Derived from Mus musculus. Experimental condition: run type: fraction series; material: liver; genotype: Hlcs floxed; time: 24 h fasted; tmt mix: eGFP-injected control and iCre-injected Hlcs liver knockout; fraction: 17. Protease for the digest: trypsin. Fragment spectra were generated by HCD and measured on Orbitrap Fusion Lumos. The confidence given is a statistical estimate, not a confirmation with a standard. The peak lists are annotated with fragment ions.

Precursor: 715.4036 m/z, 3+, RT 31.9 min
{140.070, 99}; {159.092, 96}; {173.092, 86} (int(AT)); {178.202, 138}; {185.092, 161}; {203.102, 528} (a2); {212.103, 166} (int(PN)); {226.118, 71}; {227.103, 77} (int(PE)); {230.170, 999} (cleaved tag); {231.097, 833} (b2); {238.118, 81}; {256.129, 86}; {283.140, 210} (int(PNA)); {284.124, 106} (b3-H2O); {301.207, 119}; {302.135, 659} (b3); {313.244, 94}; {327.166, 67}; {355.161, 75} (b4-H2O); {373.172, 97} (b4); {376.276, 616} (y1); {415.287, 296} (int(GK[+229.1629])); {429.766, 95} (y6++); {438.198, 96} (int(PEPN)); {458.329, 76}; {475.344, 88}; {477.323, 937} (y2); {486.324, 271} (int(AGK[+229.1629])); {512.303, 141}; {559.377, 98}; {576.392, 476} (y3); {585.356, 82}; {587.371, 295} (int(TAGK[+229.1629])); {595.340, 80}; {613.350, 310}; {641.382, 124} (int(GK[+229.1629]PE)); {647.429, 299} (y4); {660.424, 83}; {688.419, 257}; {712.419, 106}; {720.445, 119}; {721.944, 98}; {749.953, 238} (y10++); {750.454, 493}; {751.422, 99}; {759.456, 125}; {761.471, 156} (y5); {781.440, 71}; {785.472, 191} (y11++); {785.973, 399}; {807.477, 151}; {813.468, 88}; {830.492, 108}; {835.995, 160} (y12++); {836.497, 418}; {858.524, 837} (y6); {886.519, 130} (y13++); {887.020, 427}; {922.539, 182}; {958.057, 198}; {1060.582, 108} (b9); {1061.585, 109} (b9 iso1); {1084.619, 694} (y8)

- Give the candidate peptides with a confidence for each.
  TEAATTAGK[+229.1629]PEPNAVTK[+229.1629]
Estimated confidence: almost certain
Lower-ranked matches: -

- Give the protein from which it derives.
  Microtubule-associated protein 4 (Map4, P27546), residues 933 to 949.